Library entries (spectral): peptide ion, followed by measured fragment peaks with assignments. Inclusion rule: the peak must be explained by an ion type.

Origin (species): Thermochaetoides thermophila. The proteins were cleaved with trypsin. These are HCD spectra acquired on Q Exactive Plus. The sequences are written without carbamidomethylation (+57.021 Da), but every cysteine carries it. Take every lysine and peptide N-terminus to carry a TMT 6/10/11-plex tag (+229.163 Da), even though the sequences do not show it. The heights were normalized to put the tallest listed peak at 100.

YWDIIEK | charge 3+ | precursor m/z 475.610
215.138	2 "int IE-CO"
230.170	8 "tag ion"
243.133	1 "int IE"
244.157	3 "y2-H2O++"
365.237	3 "a1"
376.274	25 "y1"
393.232	7 "b1"
487.306	8 "y2-H2O"
505.317	60 "y2"
551.318	1 "a2"
579.312	4 "b2"
618.401	20 "y3"
694.338	100 "b3"
779.428	4 "a4"
807.422	25 "b4"
920.508	1 "b5"
Reliability: 99%